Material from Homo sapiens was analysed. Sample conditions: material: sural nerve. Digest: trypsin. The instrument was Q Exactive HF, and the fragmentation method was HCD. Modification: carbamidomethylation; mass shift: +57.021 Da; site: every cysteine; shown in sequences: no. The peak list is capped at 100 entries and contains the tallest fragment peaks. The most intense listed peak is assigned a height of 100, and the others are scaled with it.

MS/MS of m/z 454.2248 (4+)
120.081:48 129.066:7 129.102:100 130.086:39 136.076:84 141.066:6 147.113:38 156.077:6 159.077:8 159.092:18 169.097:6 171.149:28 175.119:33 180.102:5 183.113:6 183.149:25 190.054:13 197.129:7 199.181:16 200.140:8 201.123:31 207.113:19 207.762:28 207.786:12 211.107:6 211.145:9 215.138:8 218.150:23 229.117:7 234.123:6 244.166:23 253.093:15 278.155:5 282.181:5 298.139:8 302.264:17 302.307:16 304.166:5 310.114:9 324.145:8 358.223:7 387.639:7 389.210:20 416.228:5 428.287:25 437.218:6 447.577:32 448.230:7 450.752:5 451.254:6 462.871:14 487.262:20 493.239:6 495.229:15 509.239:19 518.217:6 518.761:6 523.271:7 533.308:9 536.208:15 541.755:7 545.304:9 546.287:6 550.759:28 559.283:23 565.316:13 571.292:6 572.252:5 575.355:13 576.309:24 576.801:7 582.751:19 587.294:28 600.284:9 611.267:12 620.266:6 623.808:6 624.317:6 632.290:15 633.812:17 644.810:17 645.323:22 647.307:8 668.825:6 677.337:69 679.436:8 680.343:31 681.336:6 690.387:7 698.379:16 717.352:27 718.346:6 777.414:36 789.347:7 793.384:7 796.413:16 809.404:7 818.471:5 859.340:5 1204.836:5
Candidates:
1. HN(+0.98)GPEHWHKDFPIAK, probability 98%
PTMs: deamidation on N2
Monoisotopic mass: 1812.8696 Da
Matched intensity: 28%
Protein match: Carbonic anhydrase 2 (CA2, P00918)
Residues: 10-24
Order not shown by the fragments: H1-N2, P4-E5, H6-W7, P12-I13
Labelled peaks: y_1-H2O = 129.102; Imm-F = 120.081; y_1-NH3 = 130.086; y_1 = 147.113; y_2-NH3 = 201.123; y_4 = 428.287; y_2 = 218.150; Imm-W = 159.092; b_5 = 536.208; b_2 = 253.093; b_11+++ = 462.871; y_5 = 575.355; b_10-H2O++ = 611.267; b_3 = 310.114; y_2-H2O = 200.140; y_6 = 690.387; b_10++ = 620.266; internal PIA = 282.181; b_7 = 859.340; y_7 = 818.471